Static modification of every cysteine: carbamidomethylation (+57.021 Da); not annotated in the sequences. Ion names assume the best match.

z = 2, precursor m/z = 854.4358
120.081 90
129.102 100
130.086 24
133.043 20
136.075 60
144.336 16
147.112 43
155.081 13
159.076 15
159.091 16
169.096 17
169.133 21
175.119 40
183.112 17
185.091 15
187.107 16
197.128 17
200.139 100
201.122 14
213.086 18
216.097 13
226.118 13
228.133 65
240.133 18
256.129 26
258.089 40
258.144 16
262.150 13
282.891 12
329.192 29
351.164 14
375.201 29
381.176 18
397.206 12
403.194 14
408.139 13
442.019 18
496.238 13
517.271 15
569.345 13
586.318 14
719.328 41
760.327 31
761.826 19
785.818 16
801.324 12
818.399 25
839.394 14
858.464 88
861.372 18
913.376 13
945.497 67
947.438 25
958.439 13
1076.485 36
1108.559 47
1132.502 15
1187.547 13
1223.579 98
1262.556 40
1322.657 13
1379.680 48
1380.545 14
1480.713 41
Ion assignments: 175.12: y1 +R, 262.15: y2 +S, 858.46: y8, 945.50: y9 +S, 1108.56: y10 +Y, 1223.58: y11 +D, 1322.66: y12 +V, 1379.68: y13 +G, 1480.71: y14 +T, 228.13: b2 +NL, 947.44: b9, 586.32: y5-NH3, 1187.55: b12-NH3, 200.14: a2, 240.13: int TGV-H2O, 256.13: int SPA, 258.14: int TGV, 136.08: imm. Y
Peptide: NLTGVDYSPASVELSR
How sure: 0.90
Chemical formula: C73H118N20O27
Calculated monoisotopic mass: 1706.8475 Da
Precursor error: +5.6 ppm
Explained intensity: 43%
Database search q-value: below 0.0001
Source protein: EEF1A lysine methyltransferase 2 (EEF1AKMT2, A0A671TRC7)
Protein positions: 106-121
Protein's organism: Sparus aurata
Observed mass: 1706.857 Da

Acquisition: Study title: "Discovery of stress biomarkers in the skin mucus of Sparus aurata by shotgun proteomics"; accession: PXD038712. Species of origin: Sparus aurata. Sample details: material: skin mucus; treatment: hypoxia. Enzyme: trypsin. The instrument in this experiment was Q Exactive.